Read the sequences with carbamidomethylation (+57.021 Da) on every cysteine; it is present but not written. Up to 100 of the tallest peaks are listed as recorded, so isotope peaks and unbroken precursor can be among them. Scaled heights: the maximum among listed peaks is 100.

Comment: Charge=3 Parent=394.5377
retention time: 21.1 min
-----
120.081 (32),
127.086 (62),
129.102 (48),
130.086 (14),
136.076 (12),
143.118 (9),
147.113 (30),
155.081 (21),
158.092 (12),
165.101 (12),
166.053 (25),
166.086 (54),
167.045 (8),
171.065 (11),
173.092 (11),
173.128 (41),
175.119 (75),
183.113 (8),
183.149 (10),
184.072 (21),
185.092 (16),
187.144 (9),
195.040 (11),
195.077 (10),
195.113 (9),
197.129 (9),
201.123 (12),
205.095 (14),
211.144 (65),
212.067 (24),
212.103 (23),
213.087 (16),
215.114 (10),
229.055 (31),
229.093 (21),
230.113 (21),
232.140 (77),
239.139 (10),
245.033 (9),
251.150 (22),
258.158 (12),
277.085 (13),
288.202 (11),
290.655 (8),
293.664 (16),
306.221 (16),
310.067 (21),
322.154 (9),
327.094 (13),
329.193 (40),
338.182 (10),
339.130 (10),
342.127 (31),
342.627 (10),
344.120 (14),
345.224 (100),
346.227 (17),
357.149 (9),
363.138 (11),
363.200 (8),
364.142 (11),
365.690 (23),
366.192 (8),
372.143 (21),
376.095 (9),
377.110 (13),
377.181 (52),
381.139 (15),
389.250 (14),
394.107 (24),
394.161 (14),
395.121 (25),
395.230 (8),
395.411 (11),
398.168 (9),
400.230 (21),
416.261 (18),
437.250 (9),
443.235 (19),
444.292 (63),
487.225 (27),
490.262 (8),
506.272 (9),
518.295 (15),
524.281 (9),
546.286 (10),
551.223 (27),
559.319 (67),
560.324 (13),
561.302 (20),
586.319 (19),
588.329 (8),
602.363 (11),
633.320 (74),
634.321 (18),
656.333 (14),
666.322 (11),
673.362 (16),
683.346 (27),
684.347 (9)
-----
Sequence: HLSVSSQNPGR
Reliability: 0.99
Chemical formula: C48H80N18O17
From protein: Mitogen-activated protein kinase kinase kinase 3 (MAP3K3, Q99759)
Location: 164-174
Organism: Homo sapiens
Observed mass: 1180.591 Da
Fragment annotation: 175.12 y1 | 232.14 y2 | 329.19 y3 | 165.10 y3++ | 443.24 y4 | 251.15 b2 | 338.18 b3 | 437.25 b4 | 524.28 b5 | 158.09 y1-NH3 | 215.11 y2-NH3 | 506.27 b5-H2O
Another precursor seems to contribute: NNDVIGR [z=2] - 229.09 b2 | 344.12 b3 | 345.22 y3 | 444.29 y4 | 559.32 y5 | 673.36 y6

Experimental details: Sample source (organism): Homo sapiens. Recorded for this sample: strain: MOLM-14; material: cells; genotype: NRAS G12C; extract: multiplexed kinase inhibitor bead enrichment. Cleaved with trypsin. Measured on Q Exactive HF (HCD).